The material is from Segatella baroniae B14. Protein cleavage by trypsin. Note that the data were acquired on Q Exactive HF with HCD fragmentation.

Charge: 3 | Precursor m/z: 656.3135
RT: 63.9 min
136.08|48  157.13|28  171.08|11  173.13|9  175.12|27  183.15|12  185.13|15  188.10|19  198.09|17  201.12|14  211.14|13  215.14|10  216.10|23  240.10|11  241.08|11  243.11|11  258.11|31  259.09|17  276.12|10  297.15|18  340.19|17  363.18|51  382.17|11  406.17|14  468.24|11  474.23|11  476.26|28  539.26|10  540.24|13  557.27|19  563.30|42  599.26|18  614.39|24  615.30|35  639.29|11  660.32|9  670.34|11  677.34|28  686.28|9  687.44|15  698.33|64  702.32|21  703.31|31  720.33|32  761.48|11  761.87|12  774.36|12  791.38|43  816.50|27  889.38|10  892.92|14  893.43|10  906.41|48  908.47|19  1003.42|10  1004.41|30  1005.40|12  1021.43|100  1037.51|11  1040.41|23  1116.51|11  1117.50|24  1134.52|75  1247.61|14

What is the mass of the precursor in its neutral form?
Neutral mass = 3 × (m/z − 1.00728) = 1965.919 Da.

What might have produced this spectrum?
NTVGANYLLDDNNSIGMR
Probability correct: 99%
Other contenders: nothing close

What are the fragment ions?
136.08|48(Imm-Y)  157.13|28(unknown)  171.08|11(unknown)  173.13|9(internal TV-CO)  175.12|27(y1)  183.15|12(unknown)  185.13|15(unknown)  188.10|19(a2)  198.09|17(b2-H2O)  201.12|14(internal TV)  211.14|13(unknown)  215.14|10(unknown)  216.10|23(b2)  240.10|11(unknown)  241.08|11(unknown)  243.11|11(internal GAN)  258.11|31(unknown)  259.09|17(unknown)  276.12|10(unknown)  297.15|18(b3-H2O)  340.19|17(unknown)  363.18|51(y3)  382.17|11(unknown)  406.17|14(internal GANY)  468.24|11(unknown)  474.23|11(unknown)  476.26|28(y4)  539.26|10(unknown)  540.24|13(b6-NH3)  557.27|19(b6)  563.30|42(y5)  599.26|18(unknown)  614.39|24(unknown)  615.30|35(y11-H2O²⁺)  639.29|11(unknown)  660.32|9(y6-NH3)  670.34|11(unknown)  677.34|28(y6)  686.28|9(unknown)  687.44|15(unknown)  698.33|64(unknown)  702.32|21(b7-H2O)  703.31|31(b7-NH3)  720.33|32(b7)  761.48|11(unknown)  761.87|12(unknown)  774.36|12(y7-NH3)  791.38|43(y7)  816.50|27(unknown)  889.38|10(y8-NH3)  892.92|14(unknown)  893.43|10(unknown)  906.41|48(y8)  908.47|19(unknown)  1003.42|10(y9-H2O)  1004.41|30(y9-NH3)  1005.40|12(unknown)  1021.43|100(y9)  1037.51|11(unknown)  1040.41|23(unknown)  1116.51|11(y10-H2O)  1117.50|24(y10-NH3)  1134.52|75(y10)  1247.61|14(y11)